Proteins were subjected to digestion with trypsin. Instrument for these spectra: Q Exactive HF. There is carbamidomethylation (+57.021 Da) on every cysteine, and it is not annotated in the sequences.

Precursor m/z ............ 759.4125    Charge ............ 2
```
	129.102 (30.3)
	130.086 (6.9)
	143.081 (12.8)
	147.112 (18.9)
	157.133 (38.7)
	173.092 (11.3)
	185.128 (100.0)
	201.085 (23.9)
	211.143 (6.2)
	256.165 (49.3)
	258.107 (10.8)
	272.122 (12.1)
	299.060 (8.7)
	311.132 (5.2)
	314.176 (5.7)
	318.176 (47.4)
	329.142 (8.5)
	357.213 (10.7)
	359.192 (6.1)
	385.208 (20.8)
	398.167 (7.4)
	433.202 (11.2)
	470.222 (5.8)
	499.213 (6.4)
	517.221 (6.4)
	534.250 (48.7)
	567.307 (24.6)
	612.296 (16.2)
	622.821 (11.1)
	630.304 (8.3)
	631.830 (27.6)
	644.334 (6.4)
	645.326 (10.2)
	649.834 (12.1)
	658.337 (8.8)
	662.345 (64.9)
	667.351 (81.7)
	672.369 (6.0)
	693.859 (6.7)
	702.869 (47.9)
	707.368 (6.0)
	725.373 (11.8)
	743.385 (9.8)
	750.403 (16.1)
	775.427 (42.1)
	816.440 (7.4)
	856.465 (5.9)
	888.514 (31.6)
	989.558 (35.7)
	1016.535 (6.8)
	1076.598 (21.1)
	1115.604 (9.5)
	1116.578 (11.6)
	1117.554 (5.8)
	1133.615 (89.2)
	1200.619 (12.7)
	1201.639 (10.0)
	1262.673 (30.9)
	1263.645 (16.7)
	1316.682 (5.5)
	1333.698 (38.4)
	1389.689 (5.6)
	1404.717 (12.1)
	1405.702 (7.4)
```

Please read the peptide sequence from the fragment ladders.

The precursor is at m/z 759.4125, its charge is 2+, and its neutral mass is 1516.810 Da.

The y series is read from the C-terminus and starts from water plus a proton (19.018):
y1 147.112: +128.094 = K
y3 318.176: +171.064 = a gap that fits G + N (order open)
y4 433.202: +115.026 = D
y5 534.250: +101.048 = T
y6 662.345: +128.095 = K
y7 775.427: +113.082 = L/I
y8 888.514: +113.087 = L/I
y9 989.558: +101.044 = T
y10 1076.598: +87.040 = S
y11 1133.615: +57.017 = G
y12 1262.673: +129.058 = E
y13 1333.698: +71.025 = A
y14 1404.717: +71.019 = A
Remaining mass between the last y ion and MH+: 113.10 = L/I

b-ion series, N-terminus onward, starting at 1.007 (a proton):
b2 185.128: +184.121 = a gap that fits A + L/I (order open)
b3 256.165: +71.037 = A
b4 385.208: +129.043 = E
b? 630.304: +245.096 = a gap that fits M + N (order open)
b? 743.385: +113.081 = L/I
b? 856.465: +113.080 = L/I

The steps fix LAAEGSTLLKTD[171.064 Da]K, where a mass stands for residues that they leave open. L is written for L/I.

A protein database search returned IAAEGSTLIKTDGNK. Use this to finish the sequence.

171.064 = GN (calculated 171.064)
Total: 1516.810 Da calculated, 1516.810 Da from the precursor.

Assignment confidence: near certain, 99%
Ion assignments: 129.10 = y1-H2O; 130.09 = y1-NH3; 143.08 = int AA; 147.11 = y1; 157.13 = a2; 173.09 = int AE-CO; 185.13 = b2; 201.09 = int AE; 256.17 = b3; 258.11 = int AEG; 272.12 = int AAE; 318.18 = y3; 329.14 = int AAEG; 357.21 = a4; 359.19 = int GSTL; 385.21 = b4; 433.20 = y4; 517.22 = y5-NH3; 534.25 = y5; 567.31 = y11^2; 612.30 = b7-H2O; 622.82 = y12-H2O^2; 630.30 = b7; 631.83 = y12^2; 644.33 = y6-H2O; 645.33 = y6-NH3; 658.34 = y13-H2O^2; 662.35 = y6; 667.35 = y13^2; 693.86 = y14-H2O^2; 702.87 = y14^2; 725.37 = b8-H2O; 743.39 = b8; 750.40 = p-H2O^2; 775.43 = y7; 856.47 = b9; 888.51 = y8; 989.56 = y9; 1076.60 = y10; 1115.60 = y11-H2O; 1116.58 = y11-NH3; 1133.62 = y11; 1262.67 = y12; 1316.68 = y13-NH3; 1333.70 = y13; 1404.72 = y14